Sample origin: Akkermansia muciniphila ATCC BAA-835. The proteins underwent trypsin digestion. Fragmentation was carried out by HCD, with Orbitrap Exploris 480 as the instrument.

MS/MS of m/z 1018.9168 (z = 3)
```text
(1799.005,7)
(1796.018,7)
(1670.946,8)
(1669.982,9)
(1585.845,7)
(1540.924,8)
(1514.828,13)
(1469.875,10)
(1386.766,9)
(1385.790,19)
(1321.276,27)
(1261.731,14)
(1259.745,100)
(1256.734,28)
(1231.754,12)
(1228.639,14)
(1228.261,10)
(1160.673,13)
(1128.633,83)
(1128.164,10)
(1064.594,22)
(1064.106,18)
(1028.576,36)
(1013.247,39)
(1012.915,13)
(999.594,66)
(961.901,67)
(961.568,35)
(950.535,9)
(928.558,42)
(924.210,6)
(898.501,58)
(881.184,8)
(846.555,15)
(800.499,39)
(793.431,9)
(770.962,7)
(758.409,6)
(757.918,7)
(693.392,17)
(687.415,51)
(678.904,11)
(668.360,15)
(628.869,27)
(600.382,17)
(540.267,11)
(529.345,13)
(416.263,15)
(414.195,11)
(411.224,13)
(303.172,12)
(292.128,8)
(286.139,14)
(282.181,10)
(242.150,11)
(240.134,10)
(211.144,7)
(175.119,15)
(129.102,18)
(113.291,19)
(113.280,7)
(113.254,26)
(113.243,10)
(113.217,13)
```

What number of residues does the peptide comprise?
28 residues.

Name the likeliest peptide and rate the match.
GDIQPGIRLPLVPLAEEKEAQLSALLQR 0.99

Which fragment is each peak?
  175.119 y1
  416.263 y3
  529.345 y4
  600.382 y5
  687.415 y6
  800.499 y7
  928.558 y8
  999.594 y9
  1128.633 y10
  1256.734 y11
  628.869 y11++
  1385.790 y12
  693.392 y12++
  1514.828 y13
  757.918 y13++
  1585.845 y14
  793.431 y14++
  898.501 y16++
  1321.276 y24++
  961.568 y26+++
  286.139 b3
  414.195 b4
  950.535 b9
  1160.673 b11
  1259.745 b12
  678.904 b13++
  1469.875 b14
  1540.924 b15
  770.962 b15++
  1669.982 b16
  1799.005 b17
  1028.576 b19++
  1064.106 b20++
  1231.754 a12
  1012.915 parent-H2O+++
  1013.247 parent-NH3+++
  211.144 internal-LP
  242.150 internal-IQ
  282.181 internal-PLA
  411.224 internal-PLAE
  540.267 internal-PLAEE
  668.360 internal-PLAEEK
  961.901 y26+++ 13C